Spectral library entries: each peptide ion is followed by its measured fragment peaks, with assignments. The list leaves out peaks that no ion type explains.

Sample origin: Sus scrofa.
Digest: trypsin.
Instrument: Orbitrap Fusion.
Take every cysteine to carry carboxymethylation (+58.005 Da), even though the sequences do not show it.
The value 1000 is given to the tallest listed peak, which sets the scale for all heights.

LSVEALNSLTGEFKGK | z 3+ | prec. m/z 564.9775
| 147.1131 | 93 | y1
| 173.1280 | 520 | a2
| 183.1120 | 86 | b2-H2O
| 187.1074 | 199 | y2-NH3
| 201.0868 | 96 | EA internal
| 201.1232 | 464 | b2
| 204.1339 | 211 | y2
| 229.1181 | 244 | VE internal
| 276.1687 | 116 | FK internal
| 282.1816 | 274 | b3-H2O
| 300.1560 | 173 | VEA internal
| 316.1527 | 135 | SVE internal
| 332.2299 | 132 | y3
| 387.1886 | 171 | SVEA internal
| 479.2983 | 227 | y4
| 482.2640 | 132 | b5-H2O
| 500.2733 | 92 | b5
| 532.2776 | 103 | y10-NH3^2+
| 540.7887 | 111 | y10^2+
| 597.3292 | 244 | y11^2+
| 624.3359 | 79 | y12-NH3^2+
| 632.8486 | 362 | y12^2+
| 665.3627 | 565 | y6
| 688.3656 | 348 | y13-H2O^2+
| 697.3723 | 595 | y13^2+
| 746.9039 | 467 | y14^2+
| 747.4068 | 498 | y14^2+ isotope
| 766.4102 | 1000 | y7
| 790.4211 | 609 | y15^2+
| 796.4207 | 118 | b8-H2O
| 814.4311 | 96 | b8
| 879.4952 | 274 | y8
| 966.5264 | 483 | y9
| 1063.5427 | 155 | y10-NH3
| 1080.5702 | 575 | y10
| 1193.6445 | 187 | y11
| 1264.6924 | 137 | y12
How sure: 99%

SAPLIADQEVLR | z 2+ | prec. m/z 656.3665
| 131.0815 | 51 | a2
| 159.0762 | 30 | b2
| 175.1188 | 112 | y1
| 183.1491 | 355 | PL-CO internal
| 211.1440 | 393 | PL internal
| 238.1180 | 28 | b3-H2O
| 256.1292 | 91 | b3
| 288.2027 | 78 | y2
| 324.2282 | 126 | PLI internal
| 341.2204 | 49 | a4
| 351.2034 | 52 | b4-H2O
| 369.2138 | 108 | b4
| 387.2699 | 32 | y3
| 395.2656 | 48 | APLI internal
| 464.2876 | 57 | b5-H2O
| 482.2962 | 47 | b5
| 510.2943 | 47 | PLIAD internal
| 516.3153 | 34 | y4
| 577.3333 | 659 | y10^2+
| 644.3737 | 208 | y5
| 759.4004 | 335 | y6
| 813.4186 | 41 | y7-NH3
| 830.4372 | 1000 | y7
| 943.5203 | 796 | y8
| 1056.6021 | 202 | y9
| 1153.6541 | 102 | y10
How sure: 99%

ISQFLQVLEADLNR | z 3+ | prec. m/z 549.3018
| 173.1277 | 58 | a2
| 175.1182 | 57 | y1
| 201.1249 | 72 | b2
| 289.1635 | 99 | y2
| 311.1689 | 71 | b3-H2O
| 402.2459 | 237 | y3
| 476.2543 | 119 | b4
| 517.2753 | 303 | y4
| 588.3110 | 612 | y5
| 699.3428 | 110 | y6-H2O
| 717.3624 | 1000 | y6
| 799.4411 | 99 | b7-NH3
| 816.4645 | 195 | b7
| 830.4404 | 487 | y7
| 929.5103 | 190 | y8
How sure: 99%

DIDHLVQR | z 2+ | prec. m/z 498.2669
| 110.0711 | 234 | imm. H
| 158.0925 | 25 | y1-NH3
| 175.1187 | 251 | y1
| 201.1233 | 1000 | a2
| 223.1549 | 27 | HL-CO internal
| 225.0982 | 56 | DH-CO internal
| 229.1182 | 156 | b2
| 251.1507 | 51 | HL internal
| 253.0933 | 144 | DH internal
| 286.1513 | 43 | y2-NH3
| 303.1777 | 178 | y2
| 326.6985 | 709 | y5^2+
| 344.1449 | 47 | b3
| 366.1779 | 92 | IDH internal
| 375.2071 | 150 | y6-H2O^2+
| 384.2120 | 760 | y6^2+
| 402.2462 | 561 | y3
| 431.7483 | 71 | y7-H2O^2+
| 440.7540 | 244 | y7^2+
| 453.2094 | 147 | a4
| 465.2455 | 25 | DHLV internal
| 481.2040 | 255 | b4
| 489.2626 | 206 | precursor-H2O^2+
| 489.7580 | 295 | precursor-NH3^2+
| 515.3301 | 745 | y4
| 566.2939 | 83 | a5
| 594.2889 | 163 | b5
| 652.3882 | 487 | y5
| 693.3554 | 97 | b6
| 750.3923 | 38 | y6-NH3
| 767.4146 | 650 | y6
| 821.4142 | 37 | b7
How sure: 99%